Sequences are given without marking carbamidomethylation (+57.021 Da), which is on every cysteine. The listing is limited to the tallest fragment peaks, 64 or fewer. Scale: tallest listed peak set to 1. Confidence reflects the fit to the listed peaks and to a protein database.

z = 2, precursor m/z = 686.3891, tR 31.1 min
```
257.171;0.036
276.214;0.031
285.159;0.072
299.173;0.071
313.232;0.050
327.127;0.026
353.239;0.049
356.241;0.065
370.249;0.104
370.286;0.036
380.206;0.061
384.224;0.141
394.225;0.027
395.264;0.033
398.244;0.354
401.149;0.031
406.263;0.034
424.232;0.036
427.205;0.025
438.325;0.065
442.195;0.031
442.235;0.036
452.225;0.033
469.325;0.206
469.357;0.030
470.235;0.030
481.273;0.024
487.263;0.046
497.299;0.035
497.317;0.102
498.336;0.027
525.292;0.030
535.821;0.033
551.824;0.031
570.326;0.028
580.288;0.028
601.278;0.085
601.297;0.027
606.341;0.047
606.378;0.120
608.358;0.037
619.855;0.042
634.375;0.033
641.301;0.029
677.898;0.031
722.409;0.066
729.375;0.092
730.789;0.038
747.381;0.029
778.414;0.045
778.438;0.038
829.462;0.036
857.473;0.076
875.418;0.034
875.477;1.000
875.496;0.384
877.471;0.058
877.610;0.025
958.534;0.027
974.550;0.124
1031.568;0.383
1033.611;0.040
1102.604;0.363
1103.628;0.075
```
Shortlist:
1) VGIAGVPGDTVMKK (90%)
Modified residues: none | Theoretical neutral mass: 1370.7592 Da | Error: +3.3 ppm | Intensity explained: 51% | Bonds covered: 7 of 13 | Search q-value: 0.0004 | Measured neutral mass: 1370.764 Da | Order not fixed by the main ion series: V1-G2, G8-D9, T10-K14
Peak assignments: internal GIAG = 299.173; a5 = 370.249; b5 = 398.244; b6 = 497.317; y5 = 606.378; y12^2 = 608.358; y7 = 778.414; y8-H2O = 857.473; y8 = 875.477; y9 = 974.550; y10 = 1031.568; y11 = 1102.604

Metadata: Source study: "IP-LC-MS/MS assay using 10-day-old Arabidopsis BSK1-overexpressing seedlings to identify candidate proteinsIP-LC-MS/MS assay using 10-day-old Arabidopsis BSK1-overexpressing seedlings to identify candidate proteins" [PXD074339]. The analysed material came from Arabidopsis thaliana. Experimental condition: material: seedlings; time: 10 days; extract: anti-GFP immunoprecipitation. Enzyme used for proteolysis: trypsin. Fragmentation: CID; instrument: timsTOF Pro.